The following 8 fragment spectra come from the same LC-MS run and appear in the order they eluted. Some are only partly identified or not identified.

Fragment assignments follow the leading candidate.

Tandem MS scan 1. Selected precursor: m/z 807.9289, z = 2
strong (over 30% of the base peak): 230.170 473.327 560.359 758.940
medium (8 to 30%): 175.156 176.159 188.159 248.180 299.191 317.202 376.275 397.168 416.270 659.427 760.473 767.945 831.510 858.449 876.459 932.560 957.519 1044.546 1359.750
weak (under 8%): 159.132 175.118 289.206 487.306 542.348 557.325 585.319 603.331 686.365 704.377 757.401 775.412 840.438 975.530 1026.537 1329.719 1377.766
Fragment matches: 230.170 [intact tag]; 376.275 [y1]; 397.168 [b1]; 473.327 [y2]; 542.348 [y3-H2O]; 560.359 [y3]; 585.319 [b5-H3PO4]; 659.427 [y4]; 686.365 [b6-H3PO4]; 757.401 [b7-H3PO4]; 758.940 [prec-H3PO4^2+]; 760.473 [y5]; 831.510 [y6]; 858.449 [b8-H3PO4]; 932.560 [y7]; 957.519 [b9-H3PO4]; 1044.546 [b10-H3PO4]
Candidate: [TMT6plex]-S[Phospho]GTGATATVSPK[TMT6plex]
Probability correct: 0.60
Next best: [TMT6plex]-SGT[Phospho]GATATVSPK[TMT6plex] 0.25; [TMT6plex]-SGTGATATVS[Phospho]PK[TMT6plex] 0.05
The peaks do not settle the modification site.

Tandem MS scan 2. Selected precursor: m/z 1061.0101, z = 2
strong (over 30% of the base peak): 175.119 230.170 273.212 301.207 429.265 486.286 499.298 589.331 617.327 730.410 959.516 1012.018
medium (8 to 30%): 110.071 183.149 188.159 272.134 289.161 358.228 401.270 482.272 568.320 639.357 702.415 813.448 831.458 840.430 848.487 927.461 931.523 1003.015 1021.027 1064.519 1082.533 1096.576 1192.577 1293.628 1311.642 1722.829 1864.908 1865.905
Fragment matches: 110.071 [imm(H)]; 175.119 [y1]; 230.170 [intact tag]; 272.134 [y2-NH3]; 273.212 [a1]; 289.161 [y2]; 301.207 [b1]; 358.228 [b2]; 401.270 [a3]; 429.265 [b3]; 482.272 [y4-NH3]; 486.286 [b4]; 499.298 [y4]; 568.320 [y5-H3PO4]; 589.331 [a5]; 617.327 [b5]; 639.357 [y6-H3PO4]; 702.415 [a6]; 730.410 [b6]; 813.448 [b7-H2O]; 831.458 [b7]; 840.430 [y8-H3PO4]; 927.461 [y9-H3PO4]; 931.523 [a8]; 959.516 [b8]; 1012.018 [prec-H3PO4^2+]; 1064.519 [y10-H3PO4]; 1096.576 [b9]; 1192.577 [y11-H3PO4]; 1293.628 [y12-H3PO4]; 1722.829 [y17-H3PO4]
Candidate: [TMT6plex]-AGAGMITQHSSNAS[Phospho]PINR
Probability correct: 0.99
Next best: none

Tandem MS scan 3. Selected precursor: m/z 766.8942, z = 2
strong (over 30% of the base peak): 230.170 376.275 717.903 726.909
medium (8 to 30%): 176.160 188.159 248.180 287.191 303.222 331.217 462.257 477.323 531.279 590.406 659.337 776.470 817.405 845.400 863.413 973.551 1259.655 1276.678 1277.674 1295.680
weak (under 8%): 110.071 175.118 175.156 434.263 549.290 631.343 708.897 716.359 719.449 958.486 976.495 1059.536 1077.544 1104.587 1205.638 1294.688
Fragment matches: 230.170 [intact tag]; 303.222 [a1]; 331.217 [b1]; 376.275 [y1]; 434.263 [a2]; 462.257 [b2]; 477.323 [y2]; 531.279 [b3-H3PO4]; 590.406 [y3]; 659.337 [b4-H3PO4]; 716.359 [b5-H3PO4]; 717.903 [prec-H3PO4^2+]; 719.449 [y4]; 776.470 [y5]; 845.400 [b6-H3PO4]; 958.486 [b7-H3PO4]; 973.551 [y7-H3PO4]; 1059.536 [b8-H3PO4]; 1104.587 [y8-H3PO4]
Candidate: [TMT6plex]-TMS[Phospho]QGEITK[TMT6plex]
Probability correct: 0.99
Next best: none

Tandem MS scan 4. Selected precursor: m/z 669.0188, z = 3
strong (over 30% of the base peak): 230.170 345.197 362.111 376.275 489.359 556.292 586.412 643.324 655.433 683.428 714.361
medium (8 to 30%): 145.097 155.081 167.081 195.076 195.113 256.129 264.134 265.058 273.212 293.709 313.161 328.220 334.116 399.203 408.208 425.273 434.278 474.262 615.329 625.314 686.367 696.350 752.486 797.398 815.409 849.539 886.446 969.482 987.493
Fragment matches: 195.113 [int. PP]; 230.170 [intact tag]; 265.058 [int. PS[Phospho]]; 293.709 [y3^2+]; 328.220 [y4-H3PO4^2+]; 345.197 [b1]; 362.111 [int. PPS[Phospho]]; 376.275 [y1]; 425.273 [y6-H3PO4^2+]; 474.262 [y6^2+]; 489.359 [y2]; 556.292 [b3]; 586.412 [y3]; 615.329 [a4]; 625.314 [b4-H2O]; 643.324 [b4]; 655.433 [y4-H3PO4]; 686.367 [a5]; 696.350 [b5-H2O]; 714.361 [b5]; 752.486 [y5-H3PO4]; 797.398 [b6-H2O]; 815.409 [b6]; 849.539 [y6-H3PO4]; 886.446 [b7]; 969.482 [b8-H2O]; 987.493 [b8]
Candidate: [TMT6plex]-DPNSATATAPPS[Phospho]PLK[TMT6plex]
Probability correct: 0.99
Next best: none

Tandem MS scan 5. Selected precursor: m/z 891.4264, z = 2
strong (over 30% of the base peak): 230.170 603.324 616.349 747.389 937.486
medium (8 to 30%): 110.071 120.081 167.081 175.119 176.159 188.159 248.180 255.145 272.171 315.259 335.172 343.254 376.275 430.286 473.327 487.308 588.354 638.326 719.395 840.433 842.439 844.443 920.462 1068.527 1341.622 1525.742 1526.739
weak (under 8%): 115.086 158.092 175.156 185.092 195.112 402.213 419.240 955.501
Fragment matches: 120.081 [imm(F)]; 158.092 [y1-NH3]; 167.081 [int. PS-H2O]; 175.119 [y1]; 185.092 [int. PS]; 195.112 [int. PP]; 230.170 [intact tag]; 255.145 [y2-NH3]; 272.171 [y2]; 315.259 [a1]; 343.254 [b1]; 402.213 [y3-NH3]; 419.240 [y3]; 430.286 [b2]; 487.308 [b3]; 588.354 [a4]; 603.324 [y5]; 616.349 [b4]; 719.395 [a5]; 747.389 [b5]; 840.433 [y8-H3PO4]; 842.439 [prec-H3PO4^2+]; 844.443 [b6]; 937.486 [y9-H3PO4]; 1068.527 [y10-H3PO4]; 1341.622 [y13-H3PO4]
Candidate: [TMT6plex]-LSGEMPPAS[Phospho]PSFPR
Probability correct: 0.99
Next best: none

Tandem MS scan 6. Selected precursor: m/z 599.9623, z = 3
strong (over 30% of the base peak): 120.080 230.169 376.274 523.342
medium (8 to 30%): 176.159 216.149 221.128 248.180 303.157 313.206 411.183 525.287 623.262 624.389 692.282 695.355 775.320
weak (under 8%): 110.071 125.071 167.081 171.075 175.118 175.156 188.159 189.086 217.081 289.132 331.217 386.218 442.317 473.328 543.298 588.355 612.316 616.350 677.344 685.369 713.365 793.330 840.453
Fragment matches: 120.080 [imm(F)]; 171.075 [int. ST-H2O]; 189.086 [int. ST]; 217.081 [int. SE]; 230.169 [intact tag]; 376.274 [y1]; 411.183 [b1]; 523.342 [y2]; 525.287 [b3-H3PO4]; 612.316 [b4-H3PO4]; 623.262 [b3]; 624.389 [y3]; 692.282 [b4-H2O]; 713.365 [b5-H3PO4]; 793.330 [b5-H2O]
Candidate: [TMT6plex]-T[Phospho]PDSTFSETFK[TMT6plex]
Probability correct: 0.99
Next best: none

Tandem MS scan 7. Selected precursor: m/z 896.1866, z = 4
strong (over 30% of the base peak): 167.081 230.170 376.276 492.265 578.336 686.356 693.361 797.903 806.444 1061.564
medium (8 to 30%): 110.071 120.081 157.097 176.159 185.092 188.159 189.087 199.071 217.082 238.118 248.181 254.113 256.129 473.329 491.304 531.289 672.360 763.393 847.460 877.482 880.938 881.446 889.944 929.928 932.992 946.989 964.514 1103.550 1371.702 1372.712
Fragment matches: 120.081 [imm(F)]; 157.097 [int. PS-CO]; 167.081 [int. PS-H2O]; 185.092 [int. PS]; 189.087 [int. SE-CO]; 199.071 [int. SE-H2O]; 217.082 [int. SE]; 230.170 [intact tag]; 238.118 [int. PSA-H2O]; 256.129 [int. PSA]; 376.276 [y1]; 491.304 [y2]; 492.265 [b2]; 531.289 [y8^2+]; 578.336 [y3]; 686.356 [b9^2+]; 693.361 [y4]; 763.393 [b11^2+]; 797.903 [b12-H3PO4^2+]; 806.444 [y5]; 877.482 [y6]; 889.944 [b14-H3PO4^2+]; 929.928 [b14-H2O^2+]; 964.514 [y7]; 1061.564 [y8]; 1371.702 [b9]; 1372.712 [b9 isotope]
Candidate: [TMT6plex]-FDPC[Carbamidomethyl]RPQLQPGS[Phospho]PSLVSEESPSAIDSDK[TMT6plex]
Probability correct: 0.85
Next best: none

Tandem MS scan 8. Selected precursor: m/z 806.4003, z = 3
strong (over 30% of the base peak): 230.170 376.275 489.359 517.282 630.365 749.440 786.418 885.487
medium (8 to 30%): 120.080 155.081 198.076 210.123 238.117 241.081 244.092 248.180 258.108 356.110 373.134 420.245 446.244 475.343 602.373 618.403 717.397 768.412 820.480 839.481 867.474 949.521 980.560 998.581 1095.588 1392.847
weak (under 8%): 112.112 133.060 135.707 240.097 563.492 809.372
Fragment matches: 230.170 [intact tag]; 240.097 [int. QE-H2O]; 244.092 [int. DQ]; 258.108 [int. QE]; 373.134 [int. DQE]; 376.275 [y1]; 446.244 [b2]; 489.359 [y2]; 517.282 [b3]; 602.373 [a4]; 618.403 [y3]; 630.365 [b4]; 717.397 [b5]; 749.440 [y4]; 786.418 [b6-H3PO4]; 820.480 [y5]; 885.487 [b7-H3PO4]; 949.521 [y6]
Candidate: [TMT6plex]-SEALSS[Phospho]VLDQEEAMEIK[TMT6plex]
Probability correct: 0.98
Next best: none

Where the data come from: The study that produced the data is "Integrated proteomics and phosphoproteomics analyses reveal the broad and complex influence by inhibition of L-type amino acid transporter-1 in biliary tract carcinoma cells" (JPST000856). The sample comes from Homo sapiens. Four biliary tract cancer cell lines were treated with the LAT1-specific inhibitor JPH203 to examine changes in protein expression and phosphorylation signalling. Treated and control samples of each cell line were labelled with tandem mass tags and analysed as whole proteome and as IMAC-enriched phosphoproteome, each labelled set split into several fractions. Sample conditions: strain: KKU-213; material: biliary tract cancer cells; extract: IMAC phosphopeptide enrichment. Proteins were subjected to digestion with trypsin. Acquisition instrument: Q Exactive.